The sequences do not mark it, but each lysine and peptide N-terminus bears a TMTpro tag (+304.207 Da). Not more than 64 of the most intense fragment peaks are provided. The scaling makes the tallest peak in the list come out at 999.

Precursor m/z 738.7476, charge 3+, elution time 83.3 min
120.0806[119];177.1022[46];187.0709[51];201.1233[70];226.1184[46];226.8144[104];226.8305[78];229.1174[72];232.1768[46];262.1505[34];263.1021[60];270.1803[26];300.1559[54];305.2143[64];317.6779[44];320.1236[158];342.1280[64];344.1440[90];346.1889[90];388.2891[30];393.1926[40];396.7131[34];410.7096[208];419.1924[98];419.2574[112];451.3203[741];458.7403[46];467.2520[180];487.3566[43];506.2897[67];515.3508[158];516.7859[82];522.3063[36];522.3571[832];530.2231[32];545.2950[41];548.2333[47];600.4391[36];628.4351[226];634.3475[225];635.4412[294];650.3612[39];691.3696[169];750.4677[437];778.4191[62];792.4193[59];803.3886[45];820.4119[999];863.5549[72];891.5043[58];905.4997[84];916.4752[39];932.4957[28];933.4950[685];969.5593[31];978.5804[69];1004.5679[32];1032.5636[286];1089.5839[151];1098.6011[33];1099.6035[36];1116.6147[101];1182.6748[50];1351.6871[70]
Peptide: NSQGELVGFDIDLAK
ID confidence: high, 99%
Modified residues: only the fixed ones | Mass error: +0.9 ppm | Residues whose order the peaks leave open: none
Fragment matches: 820.4119 b5 | 522.3571 y2 | 451.3203 y1 | 933.4950 b6 | 750.4677 y4 | 635.4412 y3 | 1032.5636 b7 | 634.3475 b3 | 691.3696 b4 | 320.1236 internal-GFD | 1089.5839 b8 | 120.0806 immonium F | 419.2574 b1 | 419.1924 internal-VGFD | 344.1440 internal-DID | 905.4997 a6 | 229.1174 internal-DI | 863.5549 y5 | 1351.6871 b10 | 201.1233 internal-DI-CO | 978.5804 y6 | 506.2897 b2 | 305.2143 intact tag | 263.1021 internal-FD | 792.4193 a5 | 300.1559 internal-GEL | 187.0709 internal-GE | 1182.6748 y8 | 803.3886 b5-NH3 | 916.4752 b6-NH3 | 1004.5679 a7 | 270.1803 internal-LVG

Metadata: enzyme=trypsin. Spectra from Orbitrap Fusion Lumos.